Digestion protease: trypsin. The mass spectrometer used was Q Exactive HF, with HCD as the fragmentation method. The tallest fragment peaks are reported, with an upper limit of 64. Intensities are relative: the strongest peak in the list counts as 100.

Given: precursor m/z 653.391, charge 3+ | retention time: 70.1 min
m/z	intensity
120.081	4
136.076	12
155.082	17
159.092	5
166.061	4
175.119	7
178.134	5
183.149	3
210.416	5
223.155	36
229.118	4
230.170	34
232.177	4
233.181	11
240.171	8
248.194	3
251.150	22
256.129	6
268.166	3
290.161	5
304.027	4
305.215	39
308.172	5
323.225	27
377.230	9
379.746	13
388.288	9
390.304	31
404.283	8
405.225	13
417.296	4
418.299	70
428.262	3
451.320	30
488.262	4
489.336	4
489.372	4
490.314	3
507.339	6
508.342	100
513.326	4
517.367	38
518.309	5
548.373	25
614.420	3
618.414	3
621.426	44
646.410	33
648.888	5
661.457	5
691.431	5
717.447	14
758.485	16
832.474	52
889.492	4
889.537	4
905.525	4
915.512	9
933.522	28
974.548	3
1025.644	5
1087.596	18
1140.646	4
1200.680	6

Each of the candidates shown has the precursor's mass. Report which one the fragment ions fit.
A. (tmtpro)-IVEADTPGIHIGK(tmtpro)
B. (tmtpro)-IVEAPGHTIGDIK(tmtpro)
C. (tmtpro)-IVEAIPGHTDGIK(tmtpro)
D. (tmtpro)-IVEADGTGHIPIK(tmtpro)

A, sequence (tmtpro)-IVEADTPGIHIGK(tmtpro).

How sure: confident
Ions assigned:
mz,ion
508.34,y2
418.30,b1
832.47,b5
621.43,y3
305.22,cleaved tag
517.37,b2
223.16,int(IH-CO)
646.41,b3
390.30,a1
451.32,y1
933.52,b6
251.15,int(IH)
1087.60,b8
155.08,int(PG)
758.49,y4
717.45,b4
405.23,int(PGIH)
379.75,y4++
915.51,b6-H2O
256.13,int(TPG)
1200.68,b9
308.17,int(GIH)
518.31,int(PGIHI)
1025.64,y7
229.12,int(VE)
489.37,a2
905.53,a6
513.33,y7++
268.17,int(PGI)
618.41,a3